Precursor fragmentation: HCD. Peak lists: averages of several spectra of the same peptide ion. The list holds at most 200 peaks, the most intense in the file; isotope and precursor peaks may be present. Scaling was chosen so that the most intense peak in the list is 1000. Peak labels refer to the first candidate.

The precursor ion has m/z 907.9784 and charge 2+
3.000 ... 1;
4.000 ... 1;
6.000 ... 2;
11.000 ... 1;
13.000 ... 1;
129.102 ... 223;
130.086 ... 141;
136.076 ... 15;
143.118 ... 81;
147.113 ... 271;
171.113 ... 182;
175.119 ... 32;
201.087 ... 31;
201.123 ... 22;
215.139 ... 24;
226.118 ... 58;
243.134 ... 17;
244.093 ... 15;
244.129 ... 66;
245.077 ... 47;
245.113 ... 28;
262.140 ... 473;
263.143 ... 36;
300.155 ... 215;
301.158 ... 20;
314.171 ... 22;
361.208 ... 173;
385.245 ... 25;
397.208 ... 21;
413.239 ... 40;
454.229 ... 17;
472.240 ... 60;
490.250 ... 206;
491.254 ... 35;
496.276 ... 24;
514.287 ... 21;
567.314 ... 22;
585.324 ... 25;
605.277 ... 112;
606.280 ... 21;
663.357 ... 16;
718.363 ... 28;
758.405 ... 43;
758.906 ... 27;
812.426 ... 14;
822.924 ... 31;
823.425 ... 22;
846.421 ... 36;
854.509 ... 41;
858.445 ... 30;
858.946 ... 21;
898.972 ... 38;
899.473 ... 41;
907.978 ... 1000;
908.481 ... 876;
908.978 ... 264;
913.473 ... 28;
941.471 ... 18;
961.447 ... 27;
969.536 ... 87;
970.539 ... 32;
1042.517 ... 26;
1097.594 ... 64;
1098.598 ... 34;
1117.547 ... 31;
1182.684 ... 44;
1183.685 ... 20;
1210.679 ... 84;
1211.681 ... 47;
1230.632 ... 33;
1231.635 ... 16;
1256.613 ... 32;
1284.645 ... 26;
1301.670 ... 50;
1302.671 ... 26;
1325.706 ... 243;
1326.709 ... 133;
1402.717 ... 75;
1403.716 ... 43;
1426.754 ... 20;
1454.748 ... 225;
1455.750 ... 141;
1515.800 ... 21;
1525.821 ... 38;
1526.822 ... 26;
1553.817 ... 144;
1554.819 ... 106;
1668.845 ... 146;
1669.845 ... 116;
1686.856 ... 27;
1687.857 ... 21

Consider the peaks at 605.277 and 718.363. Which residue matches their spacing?
Difference 113.086, in line with leucine or isoleucine (L/I) (residue mass 113.084).

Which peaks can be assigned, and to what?
147.113 = y1 +K; 262.140 = y2 +D; 361.208 = y3 +V; 490.250 = y4 +E; 605.277 = y5 +D; 718.363 = y6 +I; 846.421 = y7 +Q; 961.447 = y8 +D; 1117.547 = y9 +R; 1230.632 = y10 +L; 1301.670 = y11 +A; 1402.717 = y12 +T; 1515.800 = y13 +L; 758.405 = y13^2; 822.924 = y14^2 +E; 858.445 = y15^2 +A; 171.113 = b2 +VA; 300.155 = b3 +E; 413.239 = b4 +L; 514.287 = b5 +T; 585.324 = b6 +A; 854.509 = b8 +LR; 969.536 = b9 +D; 1097.594 = b10 +Q; 1210.679 = b11 +I; 1325.706 = b12 +D; 663.357 = b12^2; 1454.748 = b13 +E; 1553.817 = b14 +V; 1668.845 = b15 +D; 129.102 = y1-H2O; 130.086 = y1-NH3; 244.129 = y2-H2O; 245.113 = y2-NH3; 472.240 = y4-H2O; 1284.645 = y11-NH3; 496.276 = b5-H2O; 567.314 = b6-H2O; 143.118 = a2; 385.245 = a4; 1182.684 = a11; 1426.754 = a13; 1525.821 = a14; 898.972 = precursor-H2O^2; 907.978 = precursor^2; 201.087 = internal AE; 215.139 = internal LT; 243.134 = internal EL; 244.093 = internal DQ; 245.077 = internal DE; 314.171 = internal AEL; 263.143 = y2 isotope; 301.158 = b3 isotope; 491.254 = y4 isotope; 606.280 = y5 isotope; 758.906 = y13^2 isotope; 823.425 = y14^2 isotope; 858.946 = y15^2 isotope; 899.473 = precursor-H2O^2 isotope; 908.481 = precursor^2 isotope; 908.978 = precursor^2 2nd isotope; 970.539 = b9 isotope; 1098.598 = b10 isotope; 1183.685 = a11 isotope; 1211.681 = b11 isotope; 1231.635 = y10 isotope; 1302.671 = y11 isotope; 1326.709 = b12 isotope; 1403.716 = y12 isotope; 1455.750 = b13 isotope; 1526.822 = a14 isotope; 1554.819 = b14 isotope; 1669.845 = b15 isotope

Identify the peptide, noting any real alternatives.
VAELTALRDQIDEVDK (very high, 99%)

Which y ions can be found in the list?
y1, y2, y3, y4, y5, y6, y7, y8, y9, y10, y11, y12, y13, y14 and y15.

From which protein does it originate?
T-protein (tyrA, P07023), residues 2 to 17.